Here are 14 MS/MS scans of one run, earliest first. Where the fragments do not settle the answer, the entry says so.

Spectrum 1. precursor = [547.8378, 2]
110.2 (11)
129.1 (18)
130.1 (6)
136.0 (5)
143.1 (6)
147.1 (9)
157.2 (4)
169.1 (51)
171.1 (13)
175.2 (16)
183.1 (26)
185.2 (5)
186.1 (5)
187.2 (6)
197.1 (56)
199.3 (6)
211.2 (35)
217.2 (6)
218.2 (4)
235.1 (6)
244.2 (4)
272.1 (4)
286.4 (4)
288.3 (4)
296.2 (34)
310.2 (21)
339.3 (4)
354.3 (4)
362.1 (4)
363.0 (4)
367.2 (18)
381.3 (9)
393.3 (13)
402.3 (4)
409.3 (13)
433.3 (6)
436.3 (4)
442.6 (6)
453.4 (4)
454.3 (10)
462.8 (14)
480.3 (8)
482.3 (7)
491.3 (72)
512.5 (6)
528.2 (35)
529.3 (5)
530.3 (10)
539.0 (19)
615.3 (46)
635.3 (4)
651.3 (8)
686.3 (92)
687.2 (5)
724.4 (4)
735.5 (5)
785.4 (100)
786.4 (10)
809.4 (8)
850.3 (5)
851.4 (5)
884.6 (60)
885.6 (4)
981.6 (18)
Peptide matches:
* IPVVASPK(cam)AR [70%]
Assignments:
ion	m/z
y1-H2O	157.2
y1	175.2
a2	183.1
b2	211.2
b3	310.2
a4	381.3
y7(2+)	393.3
b4	409.3
b5	480.3
y9(2+)	491.3
y4	528.2
y4 isotope	529.3
precursor-H2O(2+)	539.0
y5	615.3
y6	686.3
y6 isotope	687.2
y7	785.4
y7 isotope	786.4
y8	884.6
y8 isotope	885.6
y9	981.6

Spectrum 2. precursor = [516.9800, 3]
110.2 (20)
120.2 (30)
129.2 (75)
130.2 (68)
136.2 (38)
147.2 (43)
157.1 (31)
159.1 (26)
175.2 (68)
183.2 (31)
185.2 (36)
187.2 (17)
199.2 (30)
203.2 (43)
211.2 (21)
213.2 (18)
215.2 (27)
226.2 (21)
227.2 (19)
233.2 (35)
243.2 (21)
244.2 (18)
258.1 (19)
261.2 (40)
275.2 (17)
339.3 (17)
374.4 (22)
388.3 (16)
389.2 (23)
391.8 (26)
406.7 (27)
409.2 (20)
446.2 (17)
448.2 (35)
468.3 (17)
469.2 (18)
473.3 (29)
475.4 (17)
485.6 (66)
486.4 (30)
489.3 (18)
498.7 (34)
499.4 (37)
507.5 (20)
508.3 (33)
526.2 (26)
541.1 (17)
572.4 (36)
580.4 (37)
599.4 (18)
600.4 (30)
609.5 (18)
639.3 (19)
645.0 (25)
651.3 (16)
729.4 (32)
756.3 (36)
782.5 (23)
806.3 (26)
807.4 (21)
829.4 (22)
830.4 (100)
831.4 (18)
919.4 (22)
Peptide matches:
* (ac)-AFAHGLKPIVVINK [80%]
Assignments:
ion	m/z
H immonium	110.2
F immonium	120.2
y1-H2O	129.2
y1	147.2
a2	233.2
b2-H2O or y2-H2O	243.2
y2 or b2	261.2
y3	374.4
y7(2+)	391.8
b4	469.2
y4	473.3
b9(2+)	489.3
b5-H2O	508.3
b5	526.2
y10(2+)	541.1
y5	572.4
y11(2+)	609.5
b6	639.3
y12(2+) or b12(2+)	645.0
y7	782.5

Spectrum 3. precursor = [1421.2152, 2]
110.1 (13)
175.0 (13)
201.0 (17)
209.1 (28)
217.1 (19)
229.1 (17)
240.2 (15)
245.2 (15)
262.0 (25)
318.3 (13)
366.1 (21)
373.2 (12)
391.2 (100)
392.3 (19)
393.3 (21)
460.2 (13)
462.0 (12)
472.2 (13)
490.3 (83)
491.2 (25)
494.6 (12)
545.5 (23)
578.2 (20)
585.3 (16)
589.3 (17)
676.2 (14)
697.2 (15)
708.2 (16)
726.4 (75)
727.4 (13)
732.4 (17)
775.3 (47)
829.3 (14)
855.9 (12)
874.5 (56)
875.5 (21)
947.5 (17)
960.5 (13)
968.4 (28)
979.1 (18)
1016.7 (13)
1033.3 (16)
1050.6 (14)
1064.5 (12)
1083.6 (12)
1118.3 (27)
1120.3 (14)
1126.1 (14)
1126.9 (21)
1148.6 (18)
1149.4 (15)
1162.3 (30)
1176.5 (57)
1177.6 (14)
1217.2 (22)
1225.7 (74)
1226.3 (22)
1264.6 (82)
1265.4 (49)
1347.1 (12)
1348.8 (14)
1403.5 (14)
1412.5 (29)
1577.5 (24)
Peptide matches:
* EVVEQEYRDQGKDPAQLEHVVPFK selected as M+1 [95%]
Assignments:
ion	m/z
H immonium	110.1
a2	201.0
b2	229.1
y3-H2O	373.2
y3	391.2
y3 isotope	392.3
y4-H2O	472.2
y4	490.3
y4 isotope	491.2
b5	585.3
y5	589.3
y6	726.4
y6 isotope	727.4
y8	968.4
b9	1148.6
b9 isotope	1149.4
b20(2+)	1176.5
b21(2+)	1225.7
y11	1264.6

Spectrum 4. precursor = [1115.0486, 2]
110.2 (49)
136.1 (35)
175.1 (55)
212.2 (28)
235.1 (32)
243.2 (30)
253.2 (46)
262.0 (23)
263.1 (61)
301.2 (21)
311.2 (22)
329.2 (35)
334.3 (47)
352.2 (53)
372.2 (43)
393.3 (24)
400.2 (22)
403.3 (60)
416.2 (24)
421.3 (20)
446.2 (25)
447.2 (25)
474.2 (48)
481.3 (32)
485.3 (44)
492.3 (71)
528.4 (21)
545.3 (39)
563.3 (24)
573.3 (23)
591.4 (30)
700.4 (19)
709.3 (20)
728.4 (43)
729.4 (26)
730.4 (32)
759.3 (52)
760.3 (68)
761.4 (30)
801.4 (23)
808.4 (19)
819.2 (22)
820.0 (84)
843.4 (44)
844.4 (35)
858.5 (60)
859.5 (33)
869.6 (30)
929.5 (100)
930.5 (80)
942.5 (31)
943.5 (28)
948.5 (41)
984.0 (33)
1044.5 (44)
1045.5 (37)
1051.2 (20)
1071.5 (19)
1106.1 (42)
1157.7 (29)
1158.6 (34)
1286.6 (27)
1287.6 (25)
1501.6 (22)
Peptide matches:
* YVASAVHDVELDAGAAN(deam)EQIR [85%]
Assignments:
ion	m/z
H immonium	110.2
y1	175.1
a2	235.1
b2	263.1
b3	334.3
a4	393.3
b4-H2O	403.3
y3	416.2
b4	421.3
b5-H2O	474.2
b5	492.3
y4	545.3
a6	563.3
b6-H2O	573.3
b6	591.4
a7	700.4
b7	728.4
b7 isotope	729.4
y15(2+)	820.0
b8	843.4
y8	859.5
y16(2+)	869.6
b9	942.5
y18(2+)	948.5
y19(2+)	984.0
y10	1045.5
b10	1071.5
precursor-H2O(2+)	1106.1
y11	1158.6
y12	1287.6
y14	1501.6

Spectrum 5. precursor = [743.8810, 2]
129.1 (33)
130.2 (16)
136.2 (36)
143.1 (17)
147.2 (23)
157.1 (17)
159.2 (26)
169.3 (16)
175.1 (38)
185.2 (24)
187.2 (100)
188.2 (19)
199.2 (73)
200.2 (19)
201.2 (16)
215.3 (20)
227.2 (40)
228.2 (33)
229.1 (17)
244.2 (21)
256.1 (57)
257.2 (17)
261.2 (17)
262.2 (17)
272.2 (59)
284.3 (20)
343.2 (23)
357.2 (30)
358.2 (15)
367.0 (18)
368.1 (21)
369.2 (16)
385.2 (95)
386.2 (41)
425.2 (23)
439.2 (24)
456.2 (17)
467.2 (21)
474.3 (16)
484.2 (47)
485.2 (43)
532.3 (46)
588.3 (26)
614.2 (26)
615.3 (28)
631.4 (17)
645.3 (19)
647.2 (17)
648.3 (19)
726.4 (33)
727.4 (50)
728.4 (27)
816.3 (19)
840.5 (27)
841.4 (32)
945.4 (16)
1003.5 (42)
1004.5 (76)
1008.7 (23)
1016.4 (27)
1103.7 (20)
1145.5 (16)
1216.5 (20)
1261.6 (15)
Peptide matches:
* (+26)-DNEVYLIEVNPR [90%]
Assignments:
ion	m/z
Y immonium	136.2
y1-H2O	157.1
y1	175.1
b2	256.1
y2	272.2
a3	357.2
b3-H2O	367.0
b3-NH3	368.1
b3	385.2
a4	456.2
b4-NH3 or y4-H2O	467.2
b4	484.2
y5	614.2
b5	647.2
y6	727.4
y6 isotope	728.4
y7	840.5
y8	1003.5

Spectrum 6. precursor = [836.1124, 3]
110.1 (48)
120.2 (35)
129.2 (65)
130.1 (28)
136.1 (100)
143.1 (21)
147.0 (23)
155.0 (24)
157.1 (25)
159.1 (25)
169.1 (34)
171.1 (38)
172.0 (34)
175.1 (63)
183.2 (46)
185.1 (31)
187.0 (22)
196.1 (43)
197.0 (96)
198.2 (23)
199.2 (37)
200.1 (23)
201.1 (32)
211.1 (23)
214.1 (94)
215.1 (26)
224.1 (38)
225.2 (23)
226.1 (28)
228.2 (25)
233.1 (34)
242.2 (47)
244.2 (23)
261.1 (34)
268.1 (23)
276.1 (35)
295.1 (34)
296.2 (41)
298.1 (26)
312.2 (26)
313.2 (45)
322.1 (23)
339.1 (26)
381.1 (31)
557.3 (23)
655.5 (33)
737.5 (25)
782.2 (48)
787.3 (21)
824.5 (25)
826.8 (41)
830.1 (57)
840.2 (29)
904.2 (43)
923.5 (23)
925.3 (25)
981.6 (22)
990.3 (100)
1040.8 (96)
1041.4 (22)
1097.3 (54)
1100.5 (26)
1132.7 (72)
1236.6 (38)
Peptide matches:
* QLALTGDEDRLQLEWHQALLR selected as M+1 [99%]
Assignments:
ion	m/z
H immonium	110.1
y1-H2O or b3(2+)	157.1
W immonium	159.1
y1	175.1
a2	214.1
b2-H2O	224.1
b2	242.2
b3-H2O	295.1
b3	313.2
y6	737.5
y12(2+)	782.2
precursor-H2O(3+)	830.1
y14(2+)	904.2
y7	923.5
y16(2+)	990.3
y17(2+)	1040.8
y18(2+)	1097.3
b19-H2O(2+)	1100.5
y19(2+)	1132.7

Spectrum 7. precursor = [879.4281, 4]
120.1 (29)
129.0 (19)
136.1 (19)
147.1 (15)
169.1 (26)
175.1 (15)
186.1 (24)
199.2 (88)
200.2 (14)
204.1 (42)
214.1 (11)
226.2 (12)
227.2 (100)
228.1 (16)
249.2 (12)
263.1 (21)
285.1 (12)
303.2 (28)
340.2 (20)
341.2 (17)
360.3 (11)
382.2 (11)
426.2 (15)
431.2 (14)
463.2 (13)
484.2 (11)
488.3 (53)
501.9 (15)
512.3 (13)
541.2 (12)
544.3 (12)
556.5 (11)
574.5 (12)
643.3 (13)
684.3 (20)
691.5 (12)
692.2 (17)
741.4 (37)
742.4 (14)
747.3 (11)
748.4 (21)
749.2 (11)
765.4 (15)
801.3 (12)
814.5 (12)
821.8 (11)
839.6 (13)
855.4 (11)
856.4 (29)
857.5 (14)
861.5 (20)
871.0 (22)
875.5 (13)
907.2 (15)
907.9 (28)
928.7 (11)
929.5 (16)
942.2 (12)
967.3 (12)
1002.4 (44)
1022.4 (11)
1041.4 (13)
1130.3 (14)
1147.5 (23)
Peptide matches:
* LILPDQGLHVDGGQYDM(ox)VNAFSSGQN(deam)GPVGQVGK [75%]
Assignments:
ion	m/z
F immonium	120.1
Y immonium	136.1
y1	147.1
y2-H2O	186.1
a2	199.2
y2	204.1
b2	227.2
y3-H2O	285.1
y3	303.2
b3	340.2
y4	431.2
y5	488.3
y7	684.3
y8	741.4
y8 isotope	742.4
y9	856.4
y9 isotope	857.5
b16(2+)	861.5
y11 or b19(2+)	1041.4

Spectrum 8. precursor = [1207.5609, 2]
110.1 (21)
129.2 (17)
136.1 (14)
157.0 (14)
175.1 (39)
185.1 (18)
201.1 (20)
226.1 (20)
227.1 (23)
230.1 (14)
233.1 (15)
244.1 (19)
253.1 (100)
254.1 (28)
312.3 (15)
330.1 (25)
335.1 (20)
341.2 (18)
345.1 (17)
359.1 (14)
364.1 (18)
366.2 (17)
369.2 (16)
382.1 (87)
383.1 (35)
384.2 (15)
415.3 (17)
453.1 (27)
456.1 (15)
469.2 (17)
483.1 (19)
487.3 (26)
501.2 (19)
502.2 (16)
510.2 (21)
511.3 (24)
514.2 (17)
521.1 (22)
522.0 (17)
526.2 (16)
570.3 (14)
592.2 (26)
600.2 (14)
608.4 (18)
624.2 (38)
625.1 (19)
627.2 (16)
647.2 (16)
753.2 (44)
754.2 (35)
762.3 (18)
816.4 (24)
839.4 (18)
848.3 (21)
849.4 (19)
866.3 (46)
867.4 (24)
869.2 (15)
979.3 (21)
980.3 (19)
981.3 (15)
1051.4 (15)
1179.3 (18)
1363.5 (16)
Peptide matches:
* DHEAGNEILAALNSEQQAWC(cam)R selected as M+2 [65%]
* DHEAGN(deam)EILAALNSEQQAWC(cam)R selected as M+1 [10%]
* DHEAGNEILAALNSEQQ(deam)AWC(cam)R selected as M+1 [10%]
* DHEAGNEILAALNSEQ(deam)QAWC(cam)R selected as M+1 [5%]
The extra dalton could be deamidation or an isotope peak.
Assignments, taking the likeliest candidate:
ion	m/z
H immonium	110.1
y1-H2O	157.0
y1	175.1
b2	253.1
y2	335.1
b3-H2O	364.1
b3	382.1
b4	453.1
b5	510.2
y3	521.1
y4	592.2
b6	624.2
b6 isotope	625.1
b7	753.2
b8-H2O or y6	848.3
b8	866.3
b8 isotope	867.4
b9	979.3

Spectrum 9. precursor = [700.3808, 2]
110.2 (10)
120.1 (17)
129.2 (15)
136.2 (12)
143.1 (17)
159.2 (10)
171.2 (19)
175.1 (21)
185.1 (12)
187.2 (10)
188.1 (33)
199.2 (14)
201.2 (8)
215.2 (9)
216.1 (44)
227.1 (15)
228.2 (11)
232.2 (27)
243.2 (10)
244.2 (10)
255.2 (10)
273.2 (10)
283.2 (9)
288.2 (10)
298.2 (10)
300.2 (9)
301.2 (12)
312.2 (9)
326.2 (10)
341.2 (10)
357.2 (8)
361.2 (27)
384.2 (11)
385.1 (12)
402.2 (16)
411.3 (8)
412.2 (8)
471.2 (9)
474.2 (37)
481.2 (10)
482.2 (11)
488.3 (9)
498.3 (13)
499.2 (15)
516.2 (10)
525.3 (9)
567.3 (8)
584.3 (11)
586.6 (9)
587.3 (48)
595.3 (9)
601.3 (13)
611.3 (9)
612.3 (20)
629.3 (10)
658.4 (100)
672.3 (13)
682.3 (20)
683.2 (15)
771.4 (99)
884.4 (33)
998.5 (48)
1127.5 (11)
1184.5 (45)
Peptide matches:
* NTGENLLALLEGR [99%]
Assignments:
ion	m/z
y1	175.1
a2	188.1
b2-NH3	199.2
b2	216.1
y2	232.2
b3-H2O	255.2
b3	273.2
y3	361.2
b4-H2O	384.2
b4-NH3	385.1
b4	402.2
y4	474.2
a5	488.3
b5-H2O	498.3
b5-NH3	499.2
b5	516.2
y5	587.3
a6	601.3
b6-H2O	611.3
b6-NH3	612.3
b6	629.3
y6	658.4
y7	771.4
y8	884.4
y9	998.5
y10	1127.5
y11	1184.5

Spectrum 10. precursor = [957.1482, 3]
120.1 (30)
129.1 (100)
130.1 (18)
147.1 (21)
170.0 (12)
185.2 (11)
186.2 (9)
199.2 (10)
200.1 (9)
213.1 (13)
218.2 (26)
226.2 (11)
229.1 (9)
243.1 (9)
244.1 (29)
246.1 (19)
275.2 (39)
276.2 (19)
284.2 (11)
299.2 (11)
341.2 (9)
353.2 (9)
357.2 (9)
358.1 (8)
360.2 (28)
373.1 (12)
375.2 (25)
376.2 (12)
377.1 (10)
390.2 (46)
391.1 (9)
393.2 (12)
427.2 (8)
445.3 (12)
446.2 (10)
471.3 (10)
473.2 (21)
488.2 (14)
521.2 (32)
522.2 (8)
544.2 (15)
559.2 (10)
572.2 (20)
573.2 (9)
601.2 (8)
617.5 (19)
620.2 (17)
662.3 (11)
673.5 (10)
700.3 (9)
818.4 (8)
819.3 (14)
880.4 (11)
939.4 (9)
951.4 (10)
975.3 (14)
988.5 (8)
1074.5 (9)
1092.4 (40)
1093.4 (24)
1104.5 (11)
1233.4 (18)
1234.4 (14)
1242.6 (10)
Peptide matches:
* NMFIRPTDEELVGFKPDFIVMN(deam)GAK [95%]
Assignments:
ion	m/z
F immonium	120.1
y1-H2O	129.1
y1	147.1
y2	218.2
b2-NH3	229.1
b2	246.1
y3	275.2
y4-NH3	373.1
b3-H2O	375.2
y4	390.2
y4 isotope	391.1
b3	393.2
b4-H2O or b8(2+)	488.2
y5	521.2
y5 isotope	522.2
b10(2+)	617.5
y6	620.2
b5	662.3
y15(2+)	819.3
y8	880.4
precursor-H2O(3+)	951.4
b8	975.3
y10-H2O	1074.5
y10	1092.4
y10 isotope	1093.4
b9 or y20(2+)	1104.5
b10	1233.4
b10 isotope	1234.4

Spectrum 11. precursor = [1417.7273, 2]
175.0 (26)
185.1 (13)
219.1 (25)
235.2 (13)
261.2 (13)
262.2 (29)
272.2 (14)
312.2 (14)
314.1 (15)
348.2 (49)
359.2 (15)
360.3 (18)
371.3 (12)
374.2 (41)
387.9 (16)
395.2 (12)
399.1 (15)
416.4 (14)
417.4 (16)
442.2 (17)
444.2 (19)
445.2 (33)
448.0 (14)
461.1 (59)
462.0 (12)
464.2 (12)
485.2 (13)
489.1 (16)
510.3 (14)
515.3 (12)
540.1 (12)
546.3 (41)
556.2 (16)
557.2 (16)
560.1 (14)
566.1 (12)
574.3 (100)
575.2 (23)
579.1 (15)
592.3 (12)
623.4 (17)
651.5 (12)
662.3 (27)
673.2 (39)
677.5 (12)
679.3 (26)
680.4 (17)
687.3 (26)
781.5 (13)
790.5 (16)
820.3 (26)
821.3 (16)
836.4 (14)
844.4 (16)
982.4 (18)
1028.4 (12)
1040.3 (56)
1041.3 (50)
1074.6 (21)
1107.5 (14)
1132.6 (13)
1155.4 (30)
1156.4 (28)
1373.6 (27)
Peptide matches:
* IIM(ox)AEIPSPLGNITVIN(deam)GYFPQGESR selected as M+1 [85%]
Assignments:
ion	m/z
y1	175.0
y2	262.2
b3	374.2
b4	445.2
y4	448.0
a5	546.3
b5-H2O	556.2
b5	574.3
b5 isotope	575.2
y6	673.2
b6	687.3
y7	820.3
y7 isotope	821.3
y9	1040.3
y10	1155.4

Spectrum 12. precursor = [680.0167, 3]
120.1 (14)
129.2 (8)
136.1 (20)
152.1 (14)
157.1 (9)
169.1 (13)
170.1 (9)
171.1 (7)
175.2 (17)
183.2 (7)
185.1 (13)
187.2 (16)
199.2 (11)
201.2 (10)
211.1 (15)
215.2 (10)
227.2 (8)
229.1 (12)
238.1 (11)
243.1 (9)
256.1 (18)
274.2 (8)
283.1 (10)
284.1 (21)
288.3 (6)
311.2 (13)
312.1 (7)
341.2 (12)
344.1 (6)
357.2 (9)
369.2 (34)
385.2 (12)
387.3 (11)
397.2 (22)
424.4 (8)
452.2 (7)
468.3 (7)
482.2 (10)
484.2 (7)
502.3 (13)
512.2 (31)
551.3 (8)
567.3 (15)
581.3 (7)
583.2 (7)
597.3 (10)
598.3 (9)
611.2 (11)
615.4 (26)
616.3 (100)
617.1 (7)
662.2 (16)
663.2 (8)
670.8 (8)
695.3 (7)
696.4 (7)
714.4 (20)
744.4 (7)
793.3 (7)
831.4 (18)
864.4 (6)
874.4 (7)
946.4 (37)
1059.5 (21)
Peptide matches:
* AN(-nh3)DIDVPSALIDSEIDVLR [75%]
Assignments:
ion	m/z
b2-NH3	152.1
y1-H2O	157.1
b2	169.1
y1	175.2
a3	256.1
b3	284.1
y2	288.3
y3-H2O	369.2
y3	387.3
b4	397.2
y4	502.3
b5	512.2
a6	583.2
y5-H2O	597.3
b6	611.2
y5	615.4
y13(2+)	714.4
y6	744.4
y7	831.4
y8	946.4
y9	1059.5

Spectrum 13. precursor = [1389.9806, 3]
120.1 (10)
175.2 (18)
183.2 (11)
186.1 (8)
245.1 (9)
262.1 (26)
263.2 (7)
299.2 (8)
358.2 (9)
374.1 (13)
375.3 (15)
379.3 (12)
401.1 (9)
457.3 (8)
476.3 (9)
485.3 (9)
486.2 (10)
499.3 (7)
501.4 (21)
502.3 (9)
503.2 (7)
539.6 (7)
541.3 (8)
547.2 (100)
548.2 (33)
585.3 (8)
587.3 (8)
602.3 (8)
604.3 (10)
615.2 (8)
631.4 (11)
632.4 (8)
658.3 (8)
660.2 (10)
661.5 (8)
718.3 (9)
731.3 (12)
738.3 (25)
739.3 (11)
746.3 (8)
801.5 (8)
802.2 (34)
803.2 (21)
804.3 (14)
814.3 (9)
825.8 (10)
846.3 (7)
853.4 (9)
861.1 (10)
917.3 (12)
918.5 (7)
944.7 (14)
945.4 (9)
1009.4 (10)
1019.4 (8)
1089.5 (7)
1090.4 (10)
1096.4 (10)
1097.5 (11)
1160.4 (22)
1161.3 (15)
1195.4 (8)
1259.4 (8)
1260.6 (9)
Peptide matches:
* GVGGVDQINYSDTDDLAFLGQLPFEEQM(ox)TYDALPAGFR selected as M+2 [25%]
* GVGGVDQIN(deam)YSDTDDLAFLGQLPFEEQM(ox)TYDALPAGFR selected as M+1 [25%]
* GVGGVDQINYSDTDDLAFLGQ(deam)LPFEEQM(ox)TYDALPAGFR selected as M+1 [20%]
* GVGGVDQINYSDTDDLAFLGQLPFEEQ(deam)M(ox)TYDALPAGFR selected as M+1 [15%]
The extra dalton could be deamidation or an isotope peak.
Assignments, taking the likeliest candidate:
ion	m/z
F immonium	120.1
y1	175.2
a3	186.1
y3	379.3
a6	457.3
b6	485.3
y5	547.2
y5 isotope	548.2
a7	585.3
y6	660.2
y7	731.3
y8	846.3
y16(2+)	944.7
y9	1009.4
b20(2+)	1019.4
b11	1090.4
y22(2+)	1259.4

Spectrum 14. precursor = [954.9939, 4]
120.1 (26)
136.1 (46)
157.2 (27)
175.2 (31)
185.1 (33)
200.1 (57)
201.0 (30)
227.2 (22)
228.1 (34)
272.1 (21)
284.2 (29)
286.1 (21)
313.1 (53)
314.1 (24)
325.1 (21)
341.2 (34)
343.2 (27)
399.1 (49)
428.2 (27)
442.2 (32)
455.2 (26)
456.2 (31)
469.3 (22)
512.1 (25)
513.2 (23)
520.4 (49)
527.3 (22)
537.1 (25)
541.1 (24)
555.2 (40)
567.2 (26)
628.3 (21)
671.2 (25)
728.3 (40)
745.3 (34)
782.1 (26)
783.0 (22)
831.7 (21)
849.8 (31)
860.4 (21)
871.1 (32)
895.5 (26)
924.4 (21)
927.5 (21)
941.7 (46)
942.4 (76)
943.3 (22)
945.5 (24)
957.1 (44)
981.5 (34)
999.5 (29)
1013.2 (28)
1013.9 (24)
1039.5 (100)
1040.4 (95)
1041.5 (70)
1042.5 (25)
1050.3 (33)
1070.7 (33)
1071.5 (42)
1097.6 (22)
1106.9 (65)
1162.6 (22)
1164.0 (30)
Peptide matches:
* ALTGLVAFSLAYNAVLADN(deam)GQYGAAEAAGTFLRPVM(ox)R selected as M+1 [60%]
* ALTGLVAFSLAYNAVLADNGQYGAAEAAGTFLRPVM(ox)R selected as M+2 [15%]
* ALTGLVAFSLAYN(deam)AVLADNGQYGAAEAAGTFLRPVM(ox)R selected as M+1 [10%]
The extra dalton could be deamidation or an isotope peak.
Assignments, taking the likeliest candidate:
ion	m/z
F immonium	120.1
Y immonium	136.1
a2 or y1-H2O	157.2
y1	175.2
b2	185.1
b3	286.1
b4-H2O	325.1
b4	343.2
b5	456.2
a6	527.3
b6	555.2
y15(2+)	782.1
b9	860.4
y17(2+)	927.5
y19(2+)	1013.9
y21-H2O(2+)	1097.6
y21(2+)	1106.9

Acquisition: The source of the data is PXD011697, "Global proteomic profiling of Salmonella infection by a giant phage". This one is from Salmonella phage SPN3US. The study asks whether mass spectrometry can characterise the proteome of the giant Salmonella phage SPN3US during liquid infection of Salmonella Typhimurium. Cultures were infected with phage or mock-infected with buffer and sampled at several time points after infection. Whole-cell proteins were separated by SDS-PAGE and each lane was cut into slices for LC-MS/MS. Recorded for this sample: material: cells; medium: M9CA medium with glucose. Enzyme: trypsin. Instrument for these spectra: Orbitrap Fusion Lumos. The fragment scans are low resolution (about ±0.5 m/z).